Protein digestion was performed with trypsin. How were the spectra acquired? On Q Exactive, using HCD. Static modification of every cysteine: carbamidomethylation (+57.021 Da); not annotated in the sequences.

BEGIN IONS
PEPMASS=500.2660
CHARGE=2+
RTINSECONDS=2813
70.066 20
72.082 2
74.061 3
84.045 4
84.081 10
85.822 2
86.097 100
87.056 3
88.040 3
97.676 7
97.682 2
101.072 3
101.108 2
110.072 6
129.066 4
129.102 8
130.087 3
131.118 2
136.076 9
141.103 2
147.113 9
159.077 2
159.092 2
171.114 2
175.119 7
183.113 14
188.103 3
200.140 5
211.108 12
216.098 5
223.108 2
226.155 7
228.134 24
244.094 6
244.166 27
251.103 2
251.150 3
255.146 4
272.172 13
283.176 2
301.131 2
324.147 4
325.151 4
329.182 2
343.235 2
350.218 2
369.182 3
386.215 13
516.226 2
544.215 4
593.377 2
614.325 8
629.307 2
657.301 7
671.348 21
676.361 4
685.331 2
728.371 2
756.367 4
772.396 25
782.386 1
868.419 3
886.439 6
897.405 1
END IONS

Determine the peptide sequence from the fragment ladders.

Precursor record: m/z 500.2660 | charge 2+ | neutral mass 998.517 Da.

y ladder as read from the C-terminus, with water plus a proton (19.018) as the base:
y1 175.119: +156.101 = R
y2 272.172: +97.053 = P
y3 386.215: +114.043 = N
y(n) 671.348: +285.133 = a gap consistent with E + R, or V + W
y(n) 772.396: +101.048 = T
y(n) 886.439: +114.043 = N
What remains between the final y ion and the whole peptide (MH+)? 113.09 = L/I

b series, N-terminal end first, starting from the mass of a proton (1.007):
b2 228.134: +227.127 = a gap consistent with A + R, or L/I + N, or Q + V
b3 329.182: +101.048 = T

Putting the steps together: LNT(285.133 Da)NPR. This is not a full sequence. Read L as L or I.

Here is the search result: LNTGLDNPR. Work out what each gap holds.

285.133: GLD, 285.132 by calculation
Total: 998.515 Da calculated, 998.517 Da from the precursor.

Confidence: near certain, 99%
Interpreted peaks:
* 175.119 = y1
* 272.172 = y2
* 386.215 = y3
* 671.348 = y6
* 772.396 = y7
* 886.439 = y8
* 228.134 = b2
* 329.182 = b3
* 255.146 = y2-NH3
* 211.108 = b2-NH3
* 200.140 = a2
* 159.077 = internal-TG
* 171.114 = internal-GL
* 188.103 = internal-NT-CO
* 216.098 = internal-NT
* 70.066 = imm P
* 74.061 = imm T
* 86.097 = imm L/I
* 87.056 = imm N
* 88.040 = imm D
Probably co-isolated: AGDYHLVPK, 2+, precursor 500.27. Ions: b2 129.066, y1 147.113, b3 244.094, y2 244.166, y3 343.235, b5 544.215, y5 593.377, b6 657.301, b7 756.367